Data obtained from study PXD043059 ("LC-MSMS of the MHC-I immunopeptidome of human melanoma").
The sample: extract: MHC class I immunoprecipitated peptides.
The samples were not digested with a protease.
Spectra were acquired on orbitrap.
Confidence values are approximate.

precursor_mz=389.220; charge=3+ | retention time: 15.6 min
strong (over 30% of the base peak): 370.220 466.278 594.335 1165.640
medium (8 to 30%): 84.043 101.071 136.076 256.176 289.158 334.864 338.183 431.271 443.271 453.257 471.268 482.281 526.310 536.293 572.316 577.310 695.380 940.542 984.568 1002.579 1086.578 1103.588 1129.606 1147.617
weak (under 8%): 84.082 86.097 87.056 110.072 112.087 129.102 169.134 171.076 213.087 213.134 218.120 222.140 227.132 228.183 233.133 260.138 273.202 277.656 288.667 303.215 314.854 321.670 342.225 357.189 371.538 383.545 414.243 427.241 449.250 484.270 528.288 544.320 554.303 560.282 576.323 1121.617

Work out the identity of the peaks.
| m/z | ion |
|---|---|
| 338.183 | y2+ +RY |
| 466.278 | y3+ +K |
| 594.335 | y4+ +Q |
| 695.380 | y5+ +T |
| 256.176 | b2+ +RV |
| 370.220 | b3+ +N |
| 471.268 | b4+ +T |
| 572.316 | b5+ +T |
| 984.568 | b8+ +QKR |
| 449.250 | y3-NH3+ |
| 576.323 | y4-H2O+ |
| 577.310 | y4-NH3+ |
| 289.158 | y4-NH3++ |
| 453.257 | b4-H2O+ |
| 227.132 | b4-H2O++ |
| 554.303 | b5-H2O+ |
| 277.656 | b5-H2O++ |
| 228.183 | a2+ |
| 342.225 | a3+ |
| 443.271 | a4+ |
| 544.320 | a5+ |
| 383.545 | parent-NH3+++ |
| 1165.640 | parent+ |
| 84.043 | imm. Q-NH3 |
| 84.082 | imm. K-NH3 |
| 87.056 | imm. N |
| 101.071 | imm. Q |
| 112.087 | imm. R-NH3 |
| 136.076 | imm. Y |

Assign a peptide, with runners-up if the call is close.
RVNTTQKRY
Probability: 0.99

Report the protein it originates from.
Large ribosomal subunit protein uL4 (RPL4, P36578), residues 114 to 122.